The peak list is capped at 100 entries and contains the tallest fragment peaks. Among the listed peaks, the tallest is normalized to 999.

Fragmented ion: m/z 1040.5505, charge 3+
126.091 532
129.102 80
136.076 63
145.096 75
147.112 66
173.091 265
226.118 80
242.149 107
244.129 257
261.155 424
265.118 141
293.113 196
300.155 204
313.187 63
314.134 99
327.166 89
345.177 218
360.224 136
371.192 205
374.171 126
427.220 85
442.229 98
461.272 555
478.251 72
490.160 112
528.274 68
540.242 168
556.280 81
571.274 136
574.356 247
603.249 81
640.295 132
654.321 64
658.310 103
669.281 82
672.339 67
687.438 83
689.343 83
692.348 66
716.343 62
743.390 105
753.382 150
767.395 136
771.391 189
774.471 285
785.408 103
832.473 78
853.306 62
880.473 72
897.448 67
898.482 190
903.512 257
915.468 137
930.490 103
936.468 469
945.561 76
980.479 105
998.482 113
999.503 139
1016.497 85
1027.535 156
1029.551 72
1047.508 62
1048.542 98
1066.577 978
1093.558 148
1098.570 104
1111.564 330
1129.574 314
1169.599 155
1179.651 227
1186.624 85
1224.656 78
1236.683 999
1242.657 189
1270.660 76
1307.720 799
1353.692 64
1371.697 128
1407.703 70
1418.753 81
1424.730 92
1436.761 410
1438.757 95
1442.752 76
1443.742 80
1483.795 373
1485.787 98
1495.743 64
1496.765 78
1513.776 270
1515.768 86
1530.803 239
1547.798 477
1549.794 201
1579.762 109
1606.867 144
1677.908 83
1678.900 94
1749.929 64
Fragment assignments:
- 147.112: y1
- 261.155: y2
- 360.224: y3
- 461.272: y4
- 574.356: y5
- 687.438: y6
- 774.471: y7
- 903.512: y8
- 1066.577: y9
- 1179.651: y10
- 1236.683: y11
- 1307.720: y12
- 1436.761: y13
- 1606.867: y14
- 1677.908: y15
- 1438.757: y27++
- 173.091: b2
- 244.129: b3
- 345.177: b4
- 442.229: b5
- 658.310: b7
- 771.391: b8
- 1016.497: b11
- 1129.574: b12
- 1242.657: b13
- 1371.697: b14
- 1513.776: b16
- 1027.535: b21++
- 129.102: y1-H2O
- 1418.753: y13-H2O
- 930.490: y17-H2O++
- 226.118: b3-H2O
- 327.166: b4-H2O
- 640.295: b7-H2O
- 753.382: b8-H2O
- 998.482: b11-H2O
- 1111.564: b12-H2O
- 1224.656: b13-H2O
- 1353.692: b14-H2O
- 1424.730: b15-H2O
- 145.096: a2
- 743.390: a8
- 1485.787: a16
- 242.149: internal AK(ac)
- 265.118: internal YE-CO
- 293.113: internal YE
- 300.155: internal K(ac)E
- 313.187: internal AAK(ac)
- 314.134: internal PSE
- 371.192: internal AK(ac)E
- 427.220: internal PSEI
- 571.274: internal PSEIGS
- 126.091: Imm-K(ac)-NH3
- 136.076: Imm-Y
- 1678.900: y15 M+1
Candidate sequences:
  TAATPSEIGSTLIEAAK(ac)EAGIYESLLTVNK [0.90]
Modifications: acetylation on K17; Chemical formula: C137H227N33O49; Calculated mass: 3118.6285 Da; Precursor error: +0.4 ppm; Intensity explained: 68%; Bond coverage: 25 of 29; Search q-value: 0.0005; Protein's organism: Staphylococcus aureus; Neutral mass: 3118.630 Da

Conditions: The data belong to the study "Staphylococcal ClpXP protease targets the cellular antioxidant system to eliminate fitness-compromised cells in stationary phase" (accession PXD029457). organism=Staphylococcus aureus. Cleaved with trypsin. The peptides were measured on Orbitrap Fusion Lumos.